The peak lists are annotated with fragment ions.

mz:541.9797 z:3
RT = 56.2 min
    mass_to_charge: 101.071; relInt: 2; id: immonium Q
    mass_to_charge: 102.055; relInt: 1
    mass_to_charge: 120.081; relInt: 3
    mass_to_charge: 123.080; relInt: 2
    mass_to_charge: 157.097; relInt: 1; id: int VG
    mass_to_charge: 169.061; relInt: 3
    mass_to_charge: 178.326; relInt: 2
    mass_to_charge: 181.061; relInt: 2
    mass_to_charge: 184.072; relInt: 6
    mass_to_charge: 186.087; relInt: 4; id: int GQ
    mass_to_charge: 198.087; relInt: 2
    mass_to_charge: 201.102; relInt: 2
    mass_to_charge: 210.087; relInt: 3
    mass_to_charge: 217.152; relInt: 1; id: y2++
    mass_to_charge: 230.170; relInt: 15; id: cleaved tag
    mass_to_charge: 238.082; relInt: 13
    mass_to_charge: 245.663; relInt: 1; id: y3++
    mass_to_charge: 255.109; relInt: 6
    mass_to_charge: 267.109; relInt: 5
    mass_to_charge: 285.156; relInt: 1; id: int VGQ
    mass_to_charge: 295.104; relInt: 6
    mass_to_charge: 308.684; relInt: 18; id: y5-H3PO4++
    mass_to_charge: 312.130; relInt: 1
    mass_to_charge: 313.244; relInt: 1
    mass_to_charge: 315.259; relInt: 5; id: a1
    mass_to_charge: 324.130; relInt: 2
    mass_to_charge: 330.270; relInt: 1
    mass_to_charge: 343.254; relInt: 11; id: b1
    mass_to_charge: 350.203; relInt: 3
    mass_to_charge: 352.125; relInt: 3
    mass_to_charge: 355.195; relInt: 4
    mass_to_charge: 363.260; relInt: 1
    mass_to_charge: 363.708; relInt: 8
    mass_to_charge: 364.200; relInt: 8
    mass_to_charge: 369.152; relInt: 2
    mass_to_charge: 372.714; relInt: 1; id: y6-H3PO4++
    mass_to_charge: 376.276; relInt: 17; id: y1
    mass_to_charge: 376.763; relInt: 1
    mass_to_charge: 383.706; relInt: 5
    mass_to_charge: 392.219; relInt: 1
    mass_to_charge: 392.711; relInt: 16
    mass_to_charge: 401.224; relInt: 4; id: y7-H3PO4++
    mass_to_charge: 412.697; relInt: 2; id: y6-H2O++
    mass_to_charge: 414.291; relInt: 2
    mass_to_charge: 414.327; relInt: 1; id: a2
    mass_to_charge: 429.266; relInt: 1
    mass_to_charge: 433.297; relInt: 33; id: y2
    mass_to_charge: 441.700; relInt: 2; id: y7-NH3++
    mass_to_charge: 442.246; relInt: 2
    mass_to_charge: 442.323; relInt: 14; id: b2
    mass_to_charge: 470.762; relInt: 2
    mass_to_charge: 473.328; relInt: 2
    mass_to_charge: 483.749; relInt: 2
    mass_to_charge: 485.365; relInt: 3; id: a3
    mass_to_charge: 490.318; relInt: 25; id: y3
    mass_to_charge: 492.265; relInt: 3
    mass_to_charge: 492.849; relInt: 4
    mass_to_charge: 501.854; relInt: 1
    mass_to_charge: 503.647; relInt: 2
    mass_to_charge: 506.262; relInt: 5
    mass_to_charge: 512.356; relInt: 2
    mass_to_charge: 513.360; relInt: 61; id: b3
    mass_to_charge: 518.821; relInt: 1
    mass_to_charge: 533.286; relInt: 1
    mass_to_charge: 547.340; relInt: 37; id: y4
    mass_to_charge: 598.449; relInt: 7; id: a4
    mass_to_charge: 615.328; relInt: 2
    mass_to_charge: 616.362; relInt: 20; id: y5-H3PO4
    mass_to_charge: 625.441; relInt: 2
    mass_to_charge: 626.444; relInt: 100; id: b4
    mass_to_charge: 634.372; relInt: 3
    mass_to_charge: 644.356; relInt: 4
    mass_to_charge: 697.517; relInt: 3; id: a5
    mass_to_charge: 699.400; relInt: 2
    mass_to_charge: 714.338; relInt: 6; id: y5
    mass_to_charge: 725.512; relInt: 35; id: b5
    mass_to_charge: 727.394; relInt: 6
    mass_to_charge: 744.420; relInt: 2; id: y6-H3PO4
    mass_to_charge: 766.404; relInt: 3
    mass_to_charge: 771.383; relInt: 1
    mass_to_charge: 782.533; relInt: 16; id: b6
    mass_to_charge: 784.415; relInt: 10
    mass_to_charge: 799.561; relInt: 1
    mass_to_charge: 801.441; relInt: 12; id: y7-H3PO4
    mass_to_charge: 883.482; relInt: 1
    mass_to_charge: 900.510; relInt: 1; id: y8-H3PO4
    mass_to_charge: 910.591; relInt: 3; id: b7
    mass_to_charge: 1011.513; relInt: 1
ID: [TMT6plex]-IVALVGQS[Phospho]GGGK[TMT6plex] (0.99)
Monoisotopic mass: 1622.9163 Da
Intensity explained: 72%
Cleavages seen: 11 of 11
Protein match: Mitochondrial potassium channel ATP-binding subunit (Abcb8, Q9CXJ4)
Residues: 484-495
Measured neutral mass: 1622.917 Da
Order not fixed by the main ion series: none

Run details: Species of origin: Mus musculus. Recorded for this sample: strain: C57BL/6J; material: quadriceps muscle; extract: TiO2 phosphopeptide enrichment (acetyl-lysine flow-through); sex: male; mixed groups: young, aged, aged + Corylin, pooled reference. Enzyme: trypsin. The data come from Orbitrap Fusion Lumos.